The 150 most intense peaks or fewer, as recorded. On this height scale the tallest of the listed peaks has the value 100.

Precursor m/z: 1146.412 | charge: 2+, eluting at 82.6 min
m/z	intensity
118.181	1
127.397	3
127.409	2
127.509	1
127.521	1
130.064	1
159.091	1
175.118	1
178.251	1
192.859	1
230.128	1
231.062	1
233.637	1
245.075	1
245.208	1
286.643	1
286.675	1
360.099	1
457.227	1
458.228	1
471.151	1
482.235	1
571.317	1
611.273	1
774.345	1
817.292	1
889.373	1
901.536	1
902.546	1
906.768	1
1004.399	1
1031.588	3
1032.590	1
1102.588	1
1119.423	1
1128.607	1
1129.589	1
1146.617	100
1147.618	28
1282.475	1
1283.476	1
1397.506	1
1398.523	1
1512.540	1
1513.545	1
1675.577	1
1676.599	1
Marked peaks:
175.118	y1
482.235	y4
611.273	y5
774.345	y6
889.373	y7
1004.399	y8
1119.423	y9
1282.475	y10
1397.506	y11
1512.540	y12
1675.577	y13
230.128	a2
159.091	immonium W
1283.476	y10 iso1
1513.545	y12 iso1
Sequence: WADDEYDDYDDDYESGYR - very high, 99%
Modified residues: none | Intensity explained: 7% | Bonds covered: 11 of 17 | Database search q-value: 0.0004 | Stretches of unproven order: W1-E5, S15-Y17

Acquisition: The protease here was trypsin. Dissociation method: HCD.